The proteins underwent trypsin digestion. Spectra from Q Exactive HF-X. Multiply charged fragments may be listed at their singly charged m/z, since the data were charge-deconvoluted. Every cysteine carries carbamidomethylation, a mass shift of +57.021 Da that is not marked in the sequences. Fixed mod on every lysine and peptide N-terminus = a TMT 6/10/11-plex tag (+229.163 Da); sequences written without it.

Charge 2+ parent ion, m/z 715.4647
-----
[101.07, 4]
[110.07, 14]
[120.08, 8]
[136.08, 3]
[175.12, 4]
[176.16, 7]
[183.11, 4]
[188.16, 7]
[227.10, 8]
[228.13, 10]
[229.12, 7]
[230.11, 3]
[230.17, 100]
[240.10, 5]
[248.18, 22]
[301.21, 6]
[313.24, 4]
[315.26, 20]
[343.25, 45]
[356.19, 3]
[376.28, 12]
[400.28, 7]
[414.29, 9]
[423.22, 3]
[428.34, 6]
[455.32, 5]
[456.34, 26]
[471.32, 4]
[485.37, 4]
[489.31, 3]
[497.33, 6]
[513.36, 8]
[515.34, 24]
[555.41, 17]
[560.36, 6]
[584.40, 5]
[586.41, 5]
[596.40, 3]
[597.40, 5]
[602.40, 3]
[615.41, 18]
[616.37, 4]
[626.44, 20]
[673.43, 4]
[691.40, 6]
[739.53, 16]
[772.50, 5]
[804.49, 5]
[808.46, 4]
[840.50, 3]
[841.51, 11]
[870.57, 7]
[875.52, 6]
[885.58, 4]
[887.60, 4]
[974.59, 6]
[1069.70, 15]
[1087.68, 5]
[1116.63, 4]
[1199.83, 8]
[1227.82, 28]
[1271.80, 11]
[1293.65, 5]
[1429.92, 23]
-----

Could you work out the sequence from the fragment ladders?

Neutral mass 1428.915 Da (precursor m/z 715.4647, 2+).

y ions read from the C-terminal end; the starting point is water plus a proton (19.018):
y ion 560.36: +541.34 = an open gap
y ion 691.40: +131.04 = M
y ion 804.49: +113.09 = L/I
y ion 875.52: +71.03 = A
y ion 974.59: +99.07 = V
y ion 1087.68: +113.09 = L/I
Last y ion to whole peptide (MH+): 342.24 = L/I with the terminal +229.16

b ions in order from the N-terminus, measured from a proton (1.007):
b1 343.25: +342.24 = L/I with the terminal +229.16
b2 456.34: +113.09 = L/I
b3 555.41: +99.07 = V
b4 626.44: +71.03 = A
b5 739.53: +113.09 = L/I
b6 870.57: +131.04 = M
b7 1227.82: +357.25 = K(+229.16)
Whole peptide (MH+, less water) minus the last b ion: 184.09 = a gap that may be P + S (this step gives no order)

Sequence with mass gaps: LLVALMK[gap 184.09]. Leu and Ile weigh the same, so both are written L.

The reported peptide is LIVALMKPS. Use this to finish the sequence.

The gap of 184.09 is PS, calculated 184.085.
Total: 1428.914 Da calculated, 1428.915 Da from the precursor.

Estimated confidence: 99%
Peak assignments: 230.17 (cleaved tag), 315.26 (a1), 343.25 (b1), 428.34 (a2), 456.34 (b2), 555.41 (b3), 560.36 (y3), 626.44 (b4), 673.43 (internal ALMK), 691.40 (y4), 739.53 (b5), 804.49 (y5), 870.57 (b6), 875.52 (y6), 974.59 (y7), 1087.68 (y8), 1199.83 (a7), 1227.82 (b7), 1429.92 (p)